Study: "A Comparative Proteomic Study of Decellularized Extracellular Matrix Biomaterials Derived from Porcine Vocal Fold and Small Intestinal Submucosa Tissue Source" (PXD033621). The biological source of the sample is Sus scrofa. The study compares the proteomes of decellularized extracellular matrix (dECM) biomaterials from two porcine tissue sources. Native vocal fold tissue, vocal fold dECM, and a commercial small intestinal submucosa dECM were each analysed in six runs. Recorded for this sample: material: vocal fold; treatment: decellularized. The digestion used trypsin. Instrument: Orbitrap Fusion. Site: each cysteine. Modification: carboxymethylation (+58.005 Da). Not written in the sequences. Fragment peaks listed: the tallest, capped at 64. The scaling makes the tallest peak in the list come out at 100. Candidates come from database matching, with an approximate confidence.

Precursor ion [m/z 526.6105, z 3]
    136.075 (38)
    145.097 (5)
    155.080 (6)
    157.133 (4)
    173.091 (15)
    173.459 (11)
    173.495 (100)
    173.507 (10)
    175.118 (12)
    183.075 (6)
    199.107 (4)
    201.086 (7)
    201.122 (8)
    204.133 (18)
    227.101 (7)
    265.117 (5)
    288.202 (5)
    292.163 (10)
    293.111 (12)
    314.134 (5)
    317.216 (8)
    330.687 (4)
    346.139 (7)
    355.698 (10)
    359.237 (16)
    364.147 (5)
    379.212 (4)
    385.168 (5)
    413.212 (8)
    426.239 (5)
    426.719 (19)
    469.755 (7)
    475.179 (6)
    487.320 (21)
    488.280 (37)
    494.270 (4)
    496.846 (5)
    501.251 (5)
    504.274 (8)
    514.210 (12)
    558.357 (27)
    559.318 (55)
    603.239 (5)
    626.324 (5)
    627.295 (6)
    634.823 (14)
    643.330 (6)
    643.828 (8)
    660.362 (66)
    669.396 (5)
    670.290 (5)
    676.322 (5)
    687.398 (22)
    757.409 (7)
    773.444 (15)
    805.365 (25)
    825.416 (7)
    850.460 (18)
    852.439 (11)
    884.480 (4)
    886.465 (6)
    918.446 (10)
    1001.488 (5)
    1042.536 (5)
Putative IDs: {"YKPESAELTAEAIR": "99%"}
Elemental formula: C69H112N18O24
Calculated mass: 1576.8097 Da
Mass error: -0.0 ppm
Intensity explained: 51%
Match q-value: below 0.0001
Measured neutral mass: 1576.810 Da
Residues the ladder does not order: Y1-K2, P3-A6
Peak assignments:
- 660.362: y_6
- 559.318: y_5
- 136.075: imm Y
- 488.280: y_4
- 805.365: b_7
- 359.237: y_3
- 773.444: y_7
- 173.091: int(TA)
- 634.823: y_12-H2O^2
- 175.118: y_1
- 514.210: int(PESAE)
- 918.446: b_8
- 292.163: b_2
- 643.828: y_12^2
- 201.086: int(AE)
- 227.101: int(PE)
- 155.080: int(TA-H2O)
- 643.330: y_6-NH3
- 183.075: int(AE-H2O)
- 627.295: int(PESAEL)
- 1042.536: y_10-H2O
- 385.168: int(PESA)
- 314.134: int(PES)
- 288.202: y_2
- 501.251: b_9-H2O^2
- 676.322: b_6
- 145.097: int(TA-CO)
- 1001.488: b_9-H2O
- 884.480: y_8-H2O
- 330.687: y_6^2
- 199.107: int(PE-CO)